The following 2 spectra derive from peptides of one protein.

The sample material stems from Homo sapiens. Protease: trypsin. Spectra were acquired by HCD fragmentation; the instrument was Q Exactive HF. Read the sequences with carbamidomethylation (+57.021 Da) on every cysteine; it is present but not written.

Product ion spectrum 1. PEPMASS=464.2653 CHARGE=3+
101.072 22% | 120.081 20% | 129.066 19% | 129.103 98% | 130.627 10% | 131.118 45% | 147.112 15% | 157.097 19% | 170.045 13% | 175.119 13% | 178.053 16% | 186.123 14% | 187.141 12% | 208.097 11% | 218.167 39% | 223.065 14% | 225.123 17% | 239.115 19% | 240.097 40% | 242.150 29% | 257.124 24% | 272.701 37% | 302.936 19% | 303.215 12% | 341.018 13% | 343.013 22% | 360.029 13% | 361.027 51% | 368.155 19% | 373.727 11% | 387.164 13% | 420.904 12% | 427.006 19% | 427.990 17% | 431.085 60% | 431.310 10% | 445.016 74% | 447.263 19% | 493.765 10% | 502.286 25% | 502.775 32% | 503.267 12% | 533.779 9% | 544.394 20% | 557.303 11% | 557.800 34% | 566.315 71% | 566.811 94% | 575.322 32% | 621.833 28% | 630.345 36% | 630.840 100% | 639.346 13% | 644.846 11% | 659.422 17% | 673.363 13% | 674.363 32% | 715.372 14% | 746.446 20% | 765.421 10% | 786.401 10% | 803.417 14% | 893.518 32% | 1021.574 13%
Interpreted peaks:
101.072,imm Q
120.081,imm F
129.103,y1-H2O
147.112,y1
225.123,b2-NH3
242.150,b2
257.124,QQ internal
272.701,y4 2+
303.215,y2
373.727,y6 2+
431.310,y3
447.263,y7 2+
502.286,y8-H2O 2+
502.775,y8-NH3 2+
544.394,y4
566.315,y9-H2O 2+
566.811,y9-NH3 2+
575.322,y9 2+
630.345,y10-H2O 2+
630.840,y10-NH3 2+
639.346,y10 2+
659.422,y5
746.446,y6
893.518,y7
1021.574,y8
Match: IQQQFSDLKRK
Estimated confidence: confident, 99%

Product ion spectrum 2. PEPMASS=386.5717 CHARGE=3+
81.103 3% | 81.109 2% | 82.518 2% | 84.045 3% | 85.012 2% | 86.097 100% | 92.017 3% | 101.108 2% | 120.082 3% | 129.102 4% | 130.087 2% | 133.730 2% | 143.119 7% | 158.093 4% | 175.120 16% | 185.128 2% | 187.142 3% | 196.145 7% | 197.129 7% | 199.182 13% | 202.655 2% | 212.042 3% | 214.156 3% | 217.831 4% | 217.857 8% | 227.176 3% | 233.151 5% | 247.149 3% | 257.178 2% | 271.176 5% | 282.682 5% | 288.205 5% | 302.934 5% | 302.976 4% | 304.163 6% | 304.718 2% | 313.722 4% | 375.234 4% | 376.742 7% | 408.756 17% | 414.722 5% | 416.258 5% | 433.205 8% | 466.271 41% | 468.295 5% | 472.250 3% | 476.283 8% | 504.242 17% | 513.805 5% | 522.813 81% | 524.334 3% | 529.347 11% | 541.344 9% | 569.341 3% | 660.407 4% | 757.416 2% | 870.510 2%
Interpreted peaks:
86.097,imm L/I
158.093,y1-NH3
175.120,y1
185.128,AI internal
199.182,a2
227.176,b2
271.176,y2-NH3
288.205,y2
375.234,y3
408.756,y7 2+
466.271,y8 2+
476.283,y4
513.805,y9-H2O 2+
522.813,y9 2+
541.344,a5
569.341,b5
660.407,y6
870.510,b8
Match: IIDRAITSLR
Estimated confidence: confident, 99%

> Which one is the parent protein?
Pre-mRNA-processing factor 6 (PRPF6, O94906).

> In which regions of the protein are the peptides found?
IQQQFSDLKRK (138-148), IIDRAITSLR (486-495).

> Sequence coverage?
Coverage = 21/941 residues = 2%.